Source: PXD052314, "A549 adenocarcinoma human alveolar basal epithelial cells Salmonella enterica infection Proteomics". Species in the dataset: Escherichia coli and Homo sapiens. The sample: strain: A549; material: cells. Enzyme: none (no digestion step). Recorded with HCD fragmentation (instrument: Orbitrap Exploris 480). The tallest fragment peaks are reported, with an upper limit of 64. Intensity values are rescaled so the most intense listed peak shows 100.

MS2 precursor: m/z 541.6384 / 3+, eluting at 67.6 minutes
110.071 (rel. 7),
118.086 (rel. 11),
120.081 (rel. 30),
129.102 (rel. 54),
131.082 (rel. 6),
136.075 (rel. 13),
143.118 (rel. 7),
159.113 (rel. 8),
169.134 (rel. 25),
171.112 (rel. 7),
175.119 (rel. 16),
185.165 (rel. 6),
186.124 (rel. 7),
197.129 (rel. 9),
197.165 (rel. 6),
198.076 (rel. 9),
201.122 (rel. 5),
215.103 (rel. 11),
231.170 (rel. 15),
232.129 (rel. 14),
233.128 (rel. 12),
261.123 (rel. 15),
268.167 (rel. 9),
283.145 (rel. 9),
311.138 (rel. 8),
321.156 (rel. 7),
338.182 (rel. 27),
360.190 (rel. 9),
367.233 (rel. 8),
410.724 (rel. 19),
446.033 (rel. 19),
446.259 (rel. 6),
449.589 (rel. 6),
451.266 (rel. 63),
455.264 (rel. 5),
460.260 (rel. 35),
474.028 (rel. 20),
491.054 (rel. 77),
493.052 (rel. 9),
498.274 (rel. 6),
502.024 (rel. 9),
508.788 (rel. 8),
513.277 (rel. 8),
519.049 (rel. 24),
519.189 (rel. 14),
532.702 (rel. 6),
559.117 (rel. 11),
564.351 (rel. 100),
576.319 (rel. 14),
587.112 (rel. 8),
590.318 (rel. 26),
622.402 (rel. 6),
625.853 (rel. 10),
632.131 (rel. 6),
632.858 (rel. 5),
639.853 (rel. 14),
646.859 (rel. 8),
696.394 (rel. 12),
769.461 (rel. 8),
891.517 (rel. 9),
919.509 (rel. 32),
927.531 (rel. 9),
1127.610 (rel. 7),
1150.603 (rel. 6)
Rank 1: ARGIDIHGVPYVINV, probability 99%
Precursor mass error: -0.4 ppm | Intensity explained: 23% | Source protein: ATP-dependent RNA helicase DDX1 (DDX1, Q92499) | Location: 576-590 | Measured neutral mass: 1621.893 Da | Stretches of unproven order: A1-D5, I6-G8
What each peak is: 110.071 = immonium H | 118.086 = y1 | 136.075 = immonium Y | 215.103 = y2-NH3 | 232.129 = y2 | 360.190 = internal-VPY | 410.724 = b8(2+) | 460.260 = b9(2+) | 508.788 = b10(2+) | 513.277 = b5 | 590.318 = b11(2+) | 639.853 = b12(2+) | 696.394 = b13(2+) | 891.517 = a9 | 919.509 = b9
Probable co-eluting peptide: PVAVMAESAFSFKKL (3+, m/z 542.30): 197.129 = b2 | 268.167 = b3 | 367.233 = b4 | 498.274 = b5 | 769.461 = y6 | 927.531 = y8 | 1127.610 = y10